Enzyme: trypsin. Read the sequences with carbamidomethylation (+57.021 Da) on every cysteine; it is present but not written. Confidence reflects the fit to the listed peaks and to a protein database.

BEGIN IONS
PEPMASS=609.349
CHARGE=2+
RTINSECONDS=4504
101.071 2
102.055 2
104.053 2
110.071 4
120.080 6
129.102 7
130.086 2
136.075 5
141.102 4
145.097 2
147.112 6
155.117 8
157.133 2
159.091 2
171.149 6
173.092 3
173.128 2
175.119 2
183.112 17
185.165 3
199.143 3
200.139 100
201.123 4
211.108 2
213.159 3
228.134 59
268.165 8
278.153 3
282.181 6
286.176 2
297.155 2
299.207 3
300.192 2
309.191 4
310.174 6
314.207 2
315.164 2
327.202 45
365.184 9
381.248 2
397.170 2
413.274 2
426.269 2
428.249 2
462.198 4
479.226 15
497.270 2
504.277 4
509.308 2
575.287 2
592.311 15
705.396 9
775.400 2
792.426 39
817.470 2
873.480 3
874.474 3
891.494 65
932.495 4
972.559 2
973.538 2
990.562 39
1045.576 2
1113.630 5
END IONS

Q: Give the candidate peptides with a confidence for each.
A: {"NLVVSLLNSMK": "99%"}

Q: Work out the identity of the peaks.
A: 104.05 [Imm-M]; 129.10 [y1-H2O]; 130.09 [y1-NH3]; 147.11 [y1]; 171.15 [int. VV-CO]; 173.13 [int. SL-CO]; 183.11 [int. SL-H2O]; 185.17 [int. LV-CO]; 199.14 [int. VV]; 200.14 [a2]; 201.12 [int. SL]; 211.11 [b2-NH3]; 213.16 [int. LV]; 228.13 [b2]; 278.15 [y2]; 282.18 [int. VSL-H2O]; 297.16 [int. LNS-H2O]; 299.21 [a3]; 300.19 [int. VSL]; 309.19 [b3-H2O]; 310.17 [b3-NH3]; 314.21 [int. SLL]; 315.16 [int. LNS]; 327.20 [b3]; 365.18 [y3]; 413.27 [int. VSLL]; 426.27 [b4]; 428.25 [int. SLLN]; 462.20 [y4-NH3]; 479.23 [y4]; 575.29 [y5-NH3]; 592.31 [y5]; 705.40 [y6]; 775.40 [y7-NH3]; 792.43 [y7]; 873.48 [y8-H2O]; 874.47 [y8-NH3]; 891.49 [y8]; 972.56 [y9-H2O]; 973.54 [y9-NH3]; 990.56 [y9]
Looks chimeric with: ATLDDLLDTLK [z=2] - 173.09 [b2]; 286.18 [b3]; 817.47 [y7]; 932.50 [y8]; 1045.58 [y9]